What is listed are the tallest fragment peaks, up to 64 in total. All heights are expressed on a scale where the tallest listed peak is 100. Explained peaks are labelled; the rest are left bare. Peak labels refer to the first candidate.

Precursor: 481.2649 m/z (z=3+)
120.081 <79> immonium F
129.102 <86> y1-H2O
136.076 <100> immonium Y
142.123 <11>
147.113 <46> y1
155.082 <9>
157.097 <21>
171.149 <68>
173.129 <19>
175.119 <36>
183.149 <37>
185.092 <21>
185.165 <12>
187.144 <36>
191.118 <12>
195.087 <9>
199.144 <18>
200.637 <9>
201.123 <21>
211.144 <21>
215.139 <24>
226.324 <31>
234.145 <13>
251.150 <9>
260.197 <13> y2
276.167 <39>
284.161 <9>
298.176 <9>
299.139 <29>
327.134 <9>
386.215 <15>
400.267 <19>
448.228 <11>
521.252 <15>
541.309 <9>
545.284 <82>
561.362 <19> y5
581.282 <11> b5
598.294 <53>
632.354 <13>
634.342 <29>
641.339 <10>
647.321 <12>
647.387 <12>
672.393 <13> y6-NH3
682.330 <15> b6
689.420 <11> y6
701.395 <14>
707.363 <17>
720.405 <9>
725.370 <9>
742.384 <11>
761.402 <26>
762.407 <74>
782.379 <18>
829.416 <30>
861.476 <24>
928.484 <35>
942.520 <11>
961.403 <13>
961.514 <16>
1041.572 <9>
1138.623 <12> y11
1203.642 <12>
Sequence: FRYGGTAQSLTLK
Reliability: 0.99
Mods: none | Theoretical neutral mass: 1440.7725 Da | Mass error: +0.2 ppm | Bond coverage: 7 of 12 | Source protein: AP-2 complex subunit alpha (Ap2a1, A0A8I6A4J2) | Residues: 884-896 | Species: Rattus norvegicus

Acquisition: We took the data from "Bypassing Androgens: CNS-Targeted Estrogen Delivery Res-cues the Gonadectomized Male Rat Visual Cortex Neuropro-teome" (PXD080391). The sample material stems from Rattus norvegicus. The study asks how androgen deprivation by orchiectomy changes the visual cortex proteome of male Brown Norway rats. It also tests whether brain-targeted estradiol delivery from DHED prodrug eye drops reverses these changes. The discovery comparison is intact (naive) versus orchiectomized rats, n=5 each; a second set compares orchiectomized rats given DHED or vehicle eye drops for 21 days. Protease used: trypsin. Recorded on Orbitrap Exploris 480.